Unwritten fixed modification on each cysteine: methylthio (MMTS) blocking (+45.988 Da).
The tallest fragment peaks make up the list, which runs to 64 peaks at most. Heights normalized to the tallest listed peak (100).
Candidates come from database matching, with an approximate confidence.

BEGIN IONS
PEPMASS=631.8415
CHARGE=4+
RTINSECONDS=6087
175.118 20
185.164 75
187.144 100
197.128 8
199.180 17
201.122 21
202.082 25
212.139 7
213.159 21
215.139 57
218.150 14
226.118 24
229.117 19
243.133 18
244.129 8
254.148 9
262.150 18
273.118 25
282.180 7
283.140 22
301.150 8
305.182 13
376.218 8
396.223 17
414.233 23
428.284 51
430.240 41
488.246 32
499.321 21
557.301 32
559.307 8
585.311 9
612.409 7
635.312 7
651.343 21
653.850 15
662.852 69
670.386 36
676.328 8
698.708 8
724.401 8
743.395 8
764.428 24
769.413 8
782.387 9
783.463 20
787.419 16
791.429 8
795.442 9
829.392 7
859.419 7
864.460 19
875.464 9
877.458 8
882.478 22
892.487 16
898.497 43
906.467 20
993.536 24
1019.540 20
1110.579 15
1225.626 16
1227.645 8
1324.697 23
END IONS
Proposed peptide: GDKITLDTDKLPPHTQIFQAGTK (99%)
Molecular formula: C112H182N30O36
Error: +1.4 ppm
Share of listed intensity explained: 27%
Backbone bonds with an ion: 11 of 22
Protein's organism: Saccharomyces cerevisiae
Precursor neutral mass: 2523.337 Da
Stretches of unproven order: G1-K3, T5-D7, T8-L11, P13-H14, F18-Q19, G21-K23
Interpreted peaks:
y12 2+: 662.852
y7: 764.428
y9: 993.536
b4: 414.233
y12: 1324.697
b3-H2O: 283.140
y16-H2O 2+: 882.478
y6: 651.343
b4-H2O: 396.223
y8: 892.487
b20 2+: 1110.579
y12-H2O 2+: 653.850
y3: 305.182
y8-NH3: 875.464
y5-NH3 2+: 244.129
y4: 376.218
y11: 1227.645
b3: 301.150
b7: 743.395

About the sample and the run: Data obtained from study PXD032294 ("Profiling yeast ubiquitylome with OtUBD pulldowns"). The sample originates from Saccharomyces cerevisiae. Sample details: material: whole cell lysate, affinity pulldown eluate; medium: YPD; time: mid-exponential phase. Protease: trypsin. Tandem mass spectra were obtained on Q Exactive.